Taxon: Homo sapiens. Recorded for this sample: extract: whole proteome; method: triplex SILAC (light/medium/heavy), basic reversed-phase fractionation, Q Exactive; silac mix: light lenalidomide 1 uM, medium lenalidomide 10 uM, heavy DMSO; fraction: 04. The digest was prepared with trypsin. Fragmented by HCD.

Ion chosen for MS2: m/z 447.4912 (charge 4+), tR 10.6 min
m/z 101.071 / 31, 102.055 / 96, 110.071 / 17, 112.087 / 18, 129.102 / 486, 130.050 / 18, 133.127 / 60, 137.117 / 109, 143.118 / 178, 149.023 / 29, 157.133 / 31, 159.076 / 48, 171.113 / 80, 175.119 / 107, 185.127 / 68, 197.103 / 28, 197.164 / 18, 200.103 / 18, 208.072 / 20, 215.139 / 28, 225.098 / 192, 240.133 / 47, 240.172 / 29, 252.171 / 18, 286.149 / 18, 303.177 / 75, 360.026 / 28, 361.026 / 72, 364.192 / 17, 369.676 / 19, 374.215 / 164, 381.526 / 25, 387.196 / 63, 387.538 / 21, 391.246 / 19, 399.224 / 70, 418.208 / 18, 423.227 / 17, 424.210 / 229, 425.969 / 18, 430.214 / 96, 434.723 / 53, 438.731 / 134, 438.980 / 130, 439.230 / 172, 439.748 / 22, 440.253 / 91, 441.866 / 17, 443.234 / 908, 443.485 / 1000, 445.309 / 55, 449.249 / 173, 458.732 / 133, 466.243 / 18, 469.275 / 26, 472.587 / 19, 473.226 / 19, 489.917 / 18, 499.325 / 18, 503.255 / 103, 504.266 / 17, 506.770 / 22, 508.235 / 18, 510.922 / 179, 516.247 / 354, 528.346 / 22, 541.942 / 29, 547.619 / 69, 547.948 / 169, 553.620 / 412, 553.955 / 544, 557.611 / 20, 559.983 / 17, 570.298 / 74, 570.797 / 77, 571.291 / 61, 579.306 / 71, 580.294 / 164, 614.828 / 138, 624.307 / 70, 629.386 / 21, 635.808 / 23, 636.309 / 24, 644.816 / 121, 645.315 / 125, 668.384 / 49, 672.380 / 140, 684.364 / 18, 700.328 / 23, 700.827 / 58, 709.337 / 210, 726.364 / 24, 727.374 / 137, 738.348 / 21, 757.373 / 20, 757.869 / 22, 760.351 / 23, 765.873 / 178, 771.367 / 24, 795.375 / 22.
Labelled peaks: 101.071 [imm. Q]; 102.055 [imm. E]; 112.087 [imm. R-NH3]; 129.102 [b2++]; 175.119 [y1]; 200.103 [int. AQ]; 240.172 [b2-NH3]; 286.149 [y2-NH3]; 303.177 [y2]; 374.215 [y3]; 387.196 [y9+++]; 430.214 [y10+++]; 443.234 [precursor-NH3++++]; 443.485 [precursor-NH3++++ 13C]; 458.732 [y7++]; 473.226 [y11+++]; 499.325 [b4]; 503.255 [y4]; 510.922 [y12+++]; 516.247 [y8++]; 553.620 [y13+++]; 553.955 [y13+++ 13C]; 571.291 [y9-H2O++]; 580.294 [y9++]; 635.808 [y10-H2O++]; 636.309 [y10-NH3++]; 644.816 [y10++]; 645.315 [y10++ 13C]; 700.328 [y11-H2O++]; 700.827 [y11-NH3++]; 709.337 [y11++]; 757.373 [y12-NH3++]; 757.869 [y12-NH3++ 13C]; 760.351 [y6]; 765.873 [y12++]
Putative peptide: KKLEEKDRQEEAQR - 0.99
Error: +1.3 ppm; Explained intensity: 61%; Protein match: Ubiquitin carboxyl-terminal hydrolase 8 (USP8, P40818); Location: 120-133